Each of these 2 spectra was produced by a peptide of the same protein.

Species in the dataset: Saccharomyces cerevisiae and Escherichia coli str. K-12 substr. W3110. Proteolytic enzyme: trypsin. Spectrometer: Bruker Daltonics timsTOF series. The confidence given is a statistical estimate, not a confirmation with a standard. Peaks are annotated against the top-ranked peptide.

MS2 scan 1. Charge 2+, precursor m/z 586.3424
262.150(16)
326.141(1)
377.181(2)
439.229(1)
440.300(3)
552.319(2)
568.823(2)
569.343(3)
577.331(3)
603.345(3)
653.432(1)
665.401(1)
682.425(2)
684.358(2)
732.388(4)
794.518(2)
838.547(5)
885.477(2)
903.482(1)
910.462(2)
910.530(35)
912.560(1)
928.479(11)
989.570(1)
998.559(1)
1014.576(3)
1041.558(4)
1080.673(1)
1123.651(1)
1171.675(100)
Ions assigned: [(262.150, "y2"), (377.181, "y3"), (440.300, "b4"), (552.319, "b5-NH3"), (569.343, "b5"), (577.331, "prec-H2O++"), (603.345, "y5"), (665.401, "b6-NH3"), (682.425, "b6"), (732.388, "y6"), (910.530, "b8"), (928.479, "y8-NH3"), (1041.558, "y9-NH3"), (1171.675, "prec")]
Peptide: IIGREIIDSR
Est. probability: 99%

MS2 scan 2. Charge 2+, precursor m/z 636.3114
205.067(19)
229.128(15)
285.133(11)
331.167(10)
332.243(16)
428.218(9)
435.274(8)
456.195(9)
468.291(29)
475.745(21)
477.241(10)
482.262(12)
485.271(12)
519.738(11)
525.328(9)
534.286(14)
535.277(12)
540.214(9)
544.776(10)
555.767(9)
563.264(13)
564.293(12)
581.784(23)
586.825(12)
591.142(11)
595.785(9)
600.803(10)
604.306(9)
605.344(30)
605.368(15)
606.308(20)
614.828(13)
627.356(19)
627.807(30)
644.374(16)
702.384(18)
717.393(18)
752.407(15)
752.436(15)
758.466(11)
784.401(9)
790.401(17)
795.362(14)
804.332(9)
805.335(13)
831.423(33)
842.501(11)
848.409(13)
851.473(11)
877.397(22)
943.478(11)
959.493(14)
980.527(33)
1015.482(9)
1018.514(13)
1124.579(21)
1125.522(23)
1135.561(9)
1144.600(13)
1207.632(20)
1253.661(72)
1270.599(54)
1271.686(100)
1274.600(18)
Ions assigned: [(205.067, "b2"), (468.291, "y4"), (482.262, "y8-NH3++"), (534.286, "y9++"), (535.277, "internal FHHL"), (563.264, "b10++"), (605.344, "y5"), (627.807, "prec-NH3++"), (752.407, "y6"), (804.332, "b7"), (851.473, "y7"), (877.397, "b8-CH4SO"), (980.527, "y8"), (1124.579, "y10"), (1125.522, "b10")]
Peptide: M(ox)GSEVFHHLAK
Est. probability: 99%

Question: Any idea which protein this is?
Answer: Enolase (eno, P0A6Q1, Escherichia coli).

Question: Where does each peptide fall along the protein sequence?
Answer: IIGREIIDSR (7-16), MGSEVFHHLAK (185-195).

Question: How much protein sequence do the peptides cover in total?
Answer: covered=21; length=432 residues; coverage=5%